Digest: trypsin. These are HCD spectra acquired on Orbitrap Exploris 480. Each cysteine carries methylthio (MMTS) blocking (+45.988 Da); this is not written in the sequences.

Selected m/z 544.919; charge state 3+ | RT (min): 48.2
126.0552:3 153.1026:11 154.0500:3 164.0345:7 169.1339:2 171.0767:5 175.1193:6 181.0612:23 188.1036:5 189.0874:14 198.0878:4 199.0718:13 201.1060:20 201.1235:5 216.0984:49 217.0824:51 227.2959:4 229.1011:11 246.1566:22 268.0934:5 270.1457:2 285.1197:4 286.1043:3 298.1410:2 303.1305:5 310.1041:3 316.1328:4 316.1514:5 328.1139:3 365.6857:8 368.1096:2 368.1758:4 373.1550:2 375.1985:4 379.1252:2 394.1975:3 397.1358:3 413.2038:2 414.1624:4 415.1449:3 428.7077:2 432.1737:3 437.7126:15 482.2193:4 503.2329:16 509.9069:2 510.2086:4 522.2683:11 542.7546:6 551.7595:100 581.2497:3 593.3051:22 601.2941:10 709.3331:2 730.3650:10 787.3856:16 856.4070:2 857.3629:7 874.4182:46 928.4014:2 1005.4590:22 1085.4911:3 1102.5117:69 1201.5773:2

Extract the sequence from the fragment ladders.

Precursor record: m/z 544.919 | charge 3+ | neutral mass 1631.735 Da.

y series read C-terminus first; origin at water plus a proton (19.018):
y1 175.1193: +156.1015 = R
y2 246.1566: +71.0373 = A
y3 375.1985: +129.0419 = E
y4 522.2683: +147.0698 = F
y5 593.3051: +71.0368 = A
y6 730.3650: +137.0599 = H
y7 787.3856: +57.0206 = G
y8 874.4182: +87.0326 = S
y9 1005.4590: +131.0408 = M
y10 1102.5117: +97.0527 = P
y11 1201.5773: +99.0656 = V
Beyond the last y ion, up to the whole peptide (MH+): 431.17 = an unread stretch

b ions: N-terminus first, starting mass one proton (1.007):
b2 216.0984: +215.0911 = a gap, perhaps N + T, or Q + S
b3 303.1305: +87.0321 = S
b4 432.1737: +129.0432 = E

Partial sequence: <215.0911>SEVPMSGHAFEAR.

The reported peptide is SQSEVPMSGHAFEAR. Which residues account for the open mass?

- SQ: calculated 215.091, observed 215.0911
The peptide's calculated mass is 1631.736 Da.

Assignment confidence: 0.99
Labelled peaks:
y1 175.12
y3^2+ 188.10
internal SE-28 189.09
b2-18 198.09
b2-17 199.07
internal PM-28 201.11
b2 216.10
internal SE 217.08
internal PM 229.10
y2 246.16
b3-18 285.12
b3-17 286.10
internal SEV-18 298.14
b3 303.13
internal PMS 316.13
internal SEV 316.15
y6^2+ 365.69
internal PMSG 373.16
y3 375.20
y7^2+ 394.20
internal SEVP 413.20
b4-18 414.16
b4-17 415.14
y8-18^2+ 428.71
b4 432.17
y8^2+ 437.71
y9^2+ 503.23
y4 522.27
y10-18^2+ 542.75
y10^2+ 551.76
internal PMSGHA 581.25
y5 593.31
y11^2+ 601.29
y13^2+ 709.33
y6 730.37
y7 787.39
y8-18 856.41
y8 874.42
y9 1005.46
y10-17 1085.49
y10 1102.51
y11 1201.58